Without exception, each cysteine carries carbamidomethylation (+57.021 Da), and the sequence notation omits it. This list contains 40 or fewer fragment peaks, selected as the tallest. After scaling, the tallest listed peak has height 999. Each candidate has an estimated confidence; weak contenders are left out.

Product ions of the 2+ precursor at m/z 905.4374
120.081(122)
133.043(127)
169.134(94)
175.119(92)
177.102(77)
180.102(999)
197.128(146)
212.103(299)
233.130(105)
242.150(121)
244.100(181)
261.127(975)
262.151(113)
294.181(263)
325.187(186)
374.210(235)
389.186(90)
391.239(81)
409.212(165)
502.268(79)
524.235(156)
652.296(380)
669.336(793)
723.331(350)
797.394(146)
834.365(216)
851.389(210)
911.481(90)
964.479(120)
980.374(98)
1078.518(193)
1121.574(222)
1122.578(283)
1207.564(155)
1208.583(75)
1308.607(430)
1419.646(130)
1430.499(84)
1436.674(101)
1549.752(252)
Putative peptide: LM[Oxidation]LQTENIQAGADDFK
Match confidence: secure, 99%
PTMs: oxidation on M2; Calculated monoisotopic mass: 1808.8615 Da; Intensity explained: 55%; Backbone bonds with an ion: 12 of 15; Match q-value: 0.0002; Protein: Phakinin (BFSP2, Q28177); Position in protein: 174-189; Taxon: Bos taurus; Observed mass: 1808.860 Da; Order not shown by the fragments: L1-M2, G11-A12, F15-K16
Identified fragments: imm F (120.081) | b_2-CH4SO (197.128) | a_2 (233.130) | internal LQ (242.150) | b_2 (261.127) | y_2 (294.181) | b_3 (374.210) | internal M[Oxidation]LQ (389.186) | y_3 (409.212) | b_4 (502.268) | y_4 (524.235) | y_6 (652.296) | y_7 (723.331) | y_8-NH3 (834.365) | y_8 (851.389) | y_9 (964.479) | y_10 (1078.518) | y_11 (1207.564) | y_12 (1308.607) | y_13-NH3 (1419.646) | y_13 (1436.674) | y_14 (1549.752)

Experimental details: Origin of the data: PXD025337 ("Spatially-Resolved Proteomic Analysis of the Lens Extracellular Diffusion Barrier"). Organism of origin: Bos taurus. Sample conditions: material: lens cortex (laser capture microdissected). Proteolysis was carried out with trypsin. Fragmentation: HCD; instrument: Q Exactive Plus.